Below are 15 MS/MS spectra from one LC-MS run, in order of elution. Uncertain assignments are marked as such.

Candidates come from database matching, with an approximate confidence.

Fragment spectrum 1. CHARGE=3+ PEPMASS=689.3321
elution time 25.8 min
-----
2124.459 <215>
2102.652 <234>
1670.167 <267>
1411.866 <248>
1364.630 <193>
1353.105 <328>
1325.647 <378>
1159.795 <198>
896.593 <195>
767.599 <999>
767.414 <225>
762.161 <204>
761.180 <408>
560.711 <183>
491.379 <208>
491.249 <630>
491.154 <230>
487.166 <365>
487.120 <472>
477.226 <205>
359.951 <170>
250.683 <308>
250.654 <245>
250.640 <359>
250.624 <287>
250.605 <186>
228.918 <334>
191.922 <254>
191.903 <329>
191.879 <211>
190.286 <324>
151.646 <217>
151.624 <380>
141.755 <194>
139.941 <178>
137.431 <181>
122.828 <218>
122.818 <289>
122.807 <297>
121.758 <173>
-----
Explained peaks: nothing assigned
Likeliest peptide: no reliable match

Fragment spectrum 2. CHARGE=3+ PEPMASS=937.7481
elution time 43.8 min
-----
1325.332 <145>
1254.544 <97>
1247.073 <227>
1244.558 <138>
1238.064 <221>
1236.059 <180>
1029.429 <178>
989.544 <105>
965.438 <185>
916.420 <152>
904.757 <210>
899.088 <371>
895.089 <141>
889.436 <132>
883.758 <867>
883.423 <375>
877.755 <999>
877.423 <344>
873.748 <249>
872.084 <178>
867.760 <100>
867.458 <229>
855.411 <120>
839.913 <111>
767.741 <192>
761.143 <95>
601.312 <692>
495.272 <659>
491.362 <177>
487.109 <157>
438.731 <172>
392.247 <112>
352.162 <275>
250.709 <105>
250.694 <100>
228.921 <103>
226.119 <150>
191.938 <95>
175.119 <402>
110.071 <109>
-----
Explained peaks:
y1	175.119
y3^2	226.119
b1	392.247
b18^2	1254.544
Likeliest peptide: [TMTpro]-SVC[Carbamidomethyl]GGS[Phospho]QDQWVRELVDC[Carbamidomethyl]FER
Match confidence: 20%
Close rivals: [TMTpro]-SS[Phospho]LVNESETNQDSSSDSEAERR (confidence 20%)
More than one sequence is compatible with the scan.

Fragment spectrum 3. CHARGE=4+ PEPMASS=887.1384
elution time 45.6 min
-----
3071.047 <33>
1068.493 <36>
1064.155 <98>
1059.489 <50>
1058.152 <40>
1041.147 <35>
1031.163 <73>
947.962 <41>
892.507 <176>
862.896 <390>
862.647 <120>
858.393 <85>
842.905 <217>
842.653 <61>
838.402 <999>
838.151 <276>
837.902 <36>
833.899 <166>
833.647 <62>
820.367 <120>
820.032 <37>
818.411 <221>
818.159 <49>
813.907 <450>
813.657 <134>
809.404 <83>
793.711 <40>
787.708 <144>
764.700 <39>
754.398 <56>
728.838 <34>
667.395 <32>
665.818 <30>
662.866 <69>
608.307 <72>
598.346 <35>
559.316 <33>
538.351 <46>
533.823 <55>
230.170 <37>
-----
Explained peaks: nothing assigned
Likeliest peptide: no peptide assigned

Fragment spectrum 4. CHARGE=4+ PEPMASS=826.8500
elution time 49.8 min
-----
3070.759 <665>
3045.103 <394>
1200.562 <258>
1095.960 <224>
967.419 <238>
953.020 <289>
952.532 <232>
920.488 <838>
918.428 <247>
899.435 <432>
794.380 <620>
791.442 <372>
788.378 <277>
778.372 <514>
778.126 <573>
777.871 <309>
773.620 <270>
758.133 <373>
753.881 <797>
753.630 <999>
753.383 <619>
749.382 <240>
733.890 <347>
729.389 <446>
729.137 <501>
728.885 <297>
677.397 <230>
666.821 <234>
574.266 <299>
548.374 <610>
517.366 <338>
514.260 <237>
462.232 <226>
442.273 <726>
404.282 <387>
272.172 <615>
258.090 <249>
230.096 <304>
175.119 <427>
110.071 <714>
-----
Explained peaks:
y1	175.119
y9	899.435
y12	1200.562
b8^2	514.260
b14-98^2	778.372
immonium H	110.071
Likeliest peptide: [TMTpro]-TSPADHGGS[Phospho]VGSESGGS[Phospho]AVDSVAGEHSVSGR
Match confidence: 10%
Close rivals: [TMTpro]-TSPADHGGSVGSES[Phospho]GGS[Phospho]AVDSVAGEHSVSGR (confidence 10%); [TMTpro]-TS[Phospho]PADHGGSVGSESGGS[Phospho]AVDSVAGEHSVSGR (confidence 5%); [TMTpro]-T[Phospho]S[Phospho]PADHGGSVGSESGGSAVDSVAGEHSVSGR (confidence 5%)
Same sequence; the site is what is uncertain.

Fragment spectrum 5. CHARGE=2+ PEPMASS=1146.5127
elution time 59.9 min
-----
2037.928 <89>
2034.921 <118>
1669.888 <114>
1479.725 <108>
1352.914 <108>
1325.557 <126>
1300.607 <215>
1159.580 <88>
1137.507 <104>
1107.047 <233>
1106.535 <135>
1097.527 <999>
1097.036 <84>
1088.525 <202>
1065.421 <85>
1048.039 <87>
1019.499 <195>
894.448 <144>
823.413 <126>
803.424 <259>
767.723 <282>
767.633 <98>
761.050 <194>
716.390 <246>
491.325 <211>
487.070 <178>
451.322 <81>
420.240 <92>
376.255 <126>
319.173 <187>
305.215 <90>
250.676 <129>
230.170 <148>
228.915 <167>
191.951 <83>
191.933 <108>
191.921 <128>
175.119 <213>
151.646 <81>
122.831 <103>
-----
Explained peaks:
y1	175.119
y7	803.424
y9	1019.499
b6	823.413
b7	894.448
y12-98	1300.607
precursor-98^2	1097.527
precursor-18^2	1137.507
intact tag	305.215
Likeliest peptide: [TMTpro]-GSGTESAPS[Phospho]DTDASLEVER
Match confidence: 85%
Calculated monoisotopic mass: 2291.0127 Da
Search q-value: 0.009
Protein: Tectonin beta-propeller repeat-containing protein 1 (Tecpr1, Q80VP0)
Taxon: Mus musculus

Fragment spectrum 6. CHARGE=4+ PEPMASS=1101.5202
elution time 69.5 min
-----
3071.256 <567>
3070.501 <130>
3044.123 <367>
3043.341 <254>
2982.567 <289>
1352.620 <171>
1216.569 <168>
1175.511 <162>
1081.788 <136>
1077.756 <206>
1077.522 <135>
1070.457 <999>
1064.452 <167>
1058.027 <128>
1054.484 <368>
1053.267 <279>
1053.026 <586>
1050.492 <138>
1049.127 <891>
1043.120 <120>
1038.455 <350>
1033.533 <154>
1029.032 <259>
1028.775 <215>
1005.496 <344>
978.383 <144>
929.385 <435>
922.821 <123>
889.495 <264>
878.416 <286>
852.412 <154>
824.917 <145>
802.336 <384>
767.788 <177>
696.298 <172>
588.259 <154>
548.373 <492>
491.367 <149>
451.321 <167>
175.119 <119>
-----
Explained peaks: nothing assigned
Likeliest peptide: unknown

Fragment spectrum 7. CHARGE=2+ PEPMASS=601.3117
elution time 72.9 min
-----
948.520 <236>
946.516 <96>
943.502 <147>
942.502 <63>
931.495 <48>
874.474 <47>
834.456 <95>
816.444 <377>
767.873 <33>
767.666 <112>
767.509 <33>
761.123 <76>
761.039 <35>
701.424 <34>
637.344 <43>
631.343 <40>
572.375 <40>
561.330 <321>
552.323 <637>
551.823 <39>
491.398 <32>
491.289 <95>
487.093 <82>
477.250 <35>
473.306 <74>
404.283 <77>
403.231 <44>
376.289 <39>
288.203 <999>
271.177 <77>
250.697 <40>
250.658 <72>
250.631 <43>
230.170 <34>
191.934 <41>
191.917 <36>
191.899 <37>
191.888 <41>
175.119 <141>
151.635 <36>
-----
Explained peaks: nothing assigned
Likeliest peptide: unidentified

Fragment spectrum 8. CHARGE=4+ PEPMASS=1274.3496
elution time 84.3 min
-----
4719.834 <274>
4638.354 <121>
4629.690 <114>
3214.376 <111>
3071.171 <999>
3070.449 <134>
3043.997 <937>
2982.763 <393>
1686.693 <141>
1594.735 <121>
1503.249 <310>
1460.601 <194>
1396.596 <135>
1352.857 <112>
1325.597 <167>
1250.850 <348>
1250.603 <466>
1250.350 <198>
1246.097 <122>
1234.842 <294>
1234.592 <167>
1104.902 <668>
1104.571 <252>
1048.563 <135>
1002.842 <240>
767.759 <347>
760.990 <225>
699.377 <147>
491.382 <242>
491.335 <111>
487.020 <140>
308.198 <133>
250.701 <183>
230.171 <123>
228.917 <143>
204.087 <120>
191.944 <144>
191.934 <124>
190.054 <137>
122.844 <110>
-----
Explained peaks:
y13^2	1048.563
y13^3	699.377
b1	190.054
b12	1460.601
b14	1686.693
b12-64	1396.596
Likeliest peptide: [Acetyl]-M[Oxidation]DTSENRPENEVPEPPLPVADQVS[Phospho]NDERPEGGAEEEEK[TMTpro]K[TMTpro]
Match confidence: 60%

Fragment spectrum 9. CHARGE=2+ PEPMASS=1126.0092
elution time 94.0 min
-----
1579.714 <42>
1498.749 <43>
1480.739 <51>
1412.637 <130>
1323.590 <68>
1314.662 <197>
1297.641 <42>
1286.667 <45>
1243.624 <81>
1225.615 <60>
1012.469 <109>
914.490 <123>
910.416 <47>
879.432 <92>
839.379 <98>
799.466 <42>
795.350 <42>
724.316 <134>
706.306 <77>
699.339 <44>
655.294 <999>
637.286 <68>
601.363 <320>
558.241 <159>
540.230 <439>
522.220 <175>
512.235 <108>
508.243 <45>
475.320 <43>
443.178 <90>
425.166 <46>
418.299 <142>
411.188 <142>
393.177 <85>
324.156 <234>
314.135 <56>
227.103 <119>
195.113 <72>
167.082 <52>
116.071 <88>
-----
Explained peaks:
y1	116.071
y5	558.241
y6	655.294
y8	839.379
y9	910.416
b1	418.299
b2	475.320
b4	699.339
y2-18	227.103
y3-18	314.135
y4-18	443.178
y5-18	540.230
y6-18	637.286
y7-18	724.316
b4-98	601.363
b6-98	799.466
b6-18	879.432
b11-17	1323.590
int PP	195.113
int PPE	324.156
int SPPE	411.188
int PSPPE	508.243
Likeliest peptide: [TMTpro]-LGGS[Phospho]PTNGNSAAPSPPESEP picked at isotope +1
Match confidence: 90%
Calculated monoisotopic mass: 2249.0174 Da

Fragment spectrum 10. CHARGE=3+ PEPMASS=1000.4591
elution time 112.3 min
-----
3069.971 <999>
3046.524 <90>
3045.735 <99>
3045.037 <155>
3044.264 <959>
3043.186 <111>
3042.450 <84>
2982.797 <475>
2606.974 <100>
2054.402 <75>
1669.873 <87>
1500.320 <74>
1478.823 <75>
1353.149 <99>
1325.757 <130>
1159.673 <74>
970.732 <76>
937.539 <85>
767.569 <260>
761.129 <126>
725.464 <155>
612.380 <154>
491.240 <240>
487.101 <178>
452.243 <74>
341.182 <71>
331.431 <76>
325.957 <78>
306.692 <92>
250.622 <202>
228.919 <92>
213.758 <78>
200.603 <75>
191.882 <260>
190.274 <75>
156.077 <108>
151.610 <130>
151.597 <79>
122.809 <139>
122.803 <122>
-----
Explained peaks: nothing assigned
Likeliest peptide: unassigned

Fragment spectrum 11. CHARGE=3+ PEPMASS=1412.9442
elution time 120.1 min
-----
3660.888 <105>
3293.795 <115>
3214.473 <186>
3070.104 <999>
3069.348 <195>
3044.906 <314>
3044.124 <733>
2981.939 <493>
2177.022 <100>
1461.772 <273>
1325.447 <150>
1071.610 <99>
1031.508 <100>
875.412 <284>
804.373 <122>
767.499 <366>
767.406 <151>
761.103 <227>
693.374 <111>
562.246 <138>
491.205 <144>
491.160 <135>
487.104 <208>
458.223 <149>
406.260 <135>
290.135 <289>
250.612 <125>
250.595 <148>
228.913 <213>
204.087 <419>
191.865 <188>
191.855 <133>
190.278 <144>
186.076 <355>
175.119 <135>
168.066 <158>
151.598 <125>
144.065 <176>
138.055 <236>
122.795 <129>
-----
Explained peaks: nothing assigned
Likeliest peptide: none found

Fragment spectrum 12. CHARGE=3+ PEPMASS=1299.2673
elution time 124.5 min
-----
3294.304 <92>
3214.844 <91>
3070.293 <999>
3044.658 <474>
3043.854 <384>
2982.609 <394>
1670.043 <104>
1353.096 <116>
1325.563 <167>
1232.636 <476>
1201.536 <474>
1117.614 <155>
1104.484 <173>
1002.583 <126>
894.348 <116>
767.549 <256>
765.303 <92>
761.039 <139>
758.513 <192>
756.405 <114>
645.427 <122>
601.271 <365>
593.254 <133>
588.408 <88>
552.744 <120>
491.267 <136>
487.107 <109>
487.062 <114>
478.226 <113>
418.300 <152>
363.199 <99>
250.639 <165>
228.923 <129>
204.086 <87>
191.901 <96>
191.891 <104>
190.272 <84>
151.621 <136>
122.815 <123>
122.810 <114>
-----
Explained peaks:
y3	363.199
y4	478.226
y5	593.254
y7	765.303
y8	894.348
y10	1104.484
y10^2	552.744
y11	1201.536
y11^2	601.271
b1	418.300
b3	588.408
b4	645.427
b5	758.513
b7	1002.583
b8	1117.614
b9	1232.636
Likeliest peptide: [TMTpro]-LGLGIDEDDPTVDDTSAAVTEEM[Oxidation]PPLEGDDDTSR
Match confidence: 90%
Calculated monoisotopic mass: 3894.7649 Da
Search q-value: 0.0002
Protein: Heat shock protein HSP 90-alpha (Hsp90aa1, P07901)
Taxon: Mus musculus

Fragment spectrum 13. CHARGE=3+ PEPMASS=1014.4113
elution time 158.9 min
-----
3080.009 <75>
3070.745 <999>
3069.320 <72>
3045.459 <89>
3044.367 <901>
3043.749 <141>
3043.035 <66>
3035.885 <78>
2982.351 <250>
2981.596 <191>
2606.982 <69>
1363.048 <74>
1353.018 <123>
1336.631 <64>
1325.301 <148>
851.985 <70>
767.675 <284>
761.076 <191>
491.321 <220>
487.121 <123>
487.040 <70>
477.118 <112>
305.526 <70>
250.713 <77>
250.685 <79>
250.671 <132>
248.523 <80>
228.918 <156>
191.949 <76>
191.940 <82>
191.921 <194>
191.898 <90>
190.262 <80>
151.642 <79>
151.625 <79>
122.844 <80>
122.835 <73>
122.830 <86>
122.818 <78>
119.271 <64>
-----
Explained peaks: nothing assigned
Likeliest peptide: unknown

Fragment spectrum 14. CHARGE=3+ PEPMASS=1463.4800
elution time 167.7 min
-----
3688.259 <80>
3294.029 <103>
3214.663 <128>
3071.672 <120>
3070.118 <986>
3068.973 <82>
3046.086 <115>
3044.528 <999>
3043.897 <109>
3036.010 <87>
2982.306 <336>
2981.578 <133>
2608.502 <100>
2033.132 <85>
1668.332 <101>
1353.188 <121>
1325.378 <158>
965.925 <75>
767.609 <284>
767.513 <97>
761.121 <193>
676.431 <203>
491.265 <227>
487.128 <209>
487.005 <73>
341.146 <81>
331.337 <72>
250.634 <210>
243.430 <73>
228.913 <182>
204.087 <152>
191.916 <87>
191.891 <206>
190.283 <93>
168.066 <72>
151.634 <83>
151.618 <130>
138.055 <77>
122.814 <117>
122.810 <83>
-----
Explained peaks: nothing assigned
Likeliest peptide: no peptide assigned

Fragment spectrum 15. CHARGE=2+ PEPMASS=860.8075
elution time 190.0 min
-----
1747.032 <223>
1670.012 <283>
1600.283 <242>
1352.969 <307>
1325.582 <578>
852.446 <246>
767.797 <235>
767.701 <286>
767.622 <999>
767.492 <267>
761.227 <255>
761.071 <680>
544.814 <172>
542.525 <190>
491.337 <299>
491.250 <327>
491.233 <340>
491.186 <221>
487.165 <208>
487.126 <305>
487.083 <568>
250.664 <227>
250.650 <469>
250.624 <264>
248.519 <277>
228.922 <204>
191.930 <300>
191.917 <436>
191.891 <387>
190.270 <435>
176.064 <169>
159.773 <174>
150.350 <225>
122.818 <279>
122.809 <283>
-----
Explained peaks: nothing assigned
Likeliest peptide: none found

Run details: The sample derives from Mus musculus. The study characterises knock-in mice carrying a human autism-linked Dyrk1a frameshift mutation (I48K) and tests whether early chronic lithium treatment rescues their phenotypes. Whole-brain phospho-proteomes were compared between wild-type and mutant mice, vehicle- or lithium-treated, at postnatal day 21. Only two fraction runs are deposited, so each run likely holds several conditions. Whole brains snap-frozen, trypsin-digested, fractionated by solid-phase extraction; phosphopeptides enriched by site-specific antibody immunoaffinity (protein A beads); LC-MS/MS on Orbitrap Fusion. Experimental condition: material: whole brain; time: postnatal day 21; extract: phosphopeptide immunoaffinity enrichment. For digestion, trypsin was used. Instrument used: Orbitrap Fusion. Fragmentation used: HCD.